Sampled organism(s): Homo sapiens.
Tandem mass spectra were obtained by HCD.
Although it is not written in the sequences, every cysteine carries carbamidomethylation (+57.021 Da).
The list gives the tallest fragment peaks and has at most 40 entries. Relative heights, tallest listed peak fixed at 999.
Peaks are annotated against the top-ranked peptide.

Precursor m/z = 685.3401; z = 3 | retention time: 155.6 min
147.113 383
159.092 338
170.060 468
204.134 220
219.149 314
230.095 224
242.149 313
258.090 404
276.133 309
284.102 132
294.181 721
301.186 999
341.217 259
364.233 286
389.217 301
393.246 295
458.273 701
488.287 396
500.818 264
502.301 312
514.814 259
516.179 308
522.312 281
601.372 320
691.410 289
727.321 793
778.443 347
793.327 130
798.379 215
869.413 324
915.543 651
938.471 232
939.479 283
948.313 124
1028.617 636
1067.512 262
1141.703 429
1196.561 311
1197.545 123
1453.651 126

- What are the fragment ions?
  - y1, 147.11
- a2, 219.15
- int GAL, 242.15
- int FGA, 276.13
- y2, 294.18
- int QLV, 341.22
- int FGAL, 389.22
- y3, 393.25
- b5, 488.29
- b6, 601.37
- y6, 691.41
- y12++, 727.32
- y7, 778.44
- y8, 938.47
- y9, 1067.51
- y10, 1196.56
- y12, 1453.65

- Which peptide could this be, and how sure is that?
  VFGALLPCEECSGQLVFK (prob. 99%)

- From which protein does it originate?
  Poly [ADP-ribose] polymerase 1 (PARP1, P09874), residues 288 to 305.

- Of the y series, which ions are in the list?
  y1, y2, y3, y6, y7, y8, y9, y10 and y12.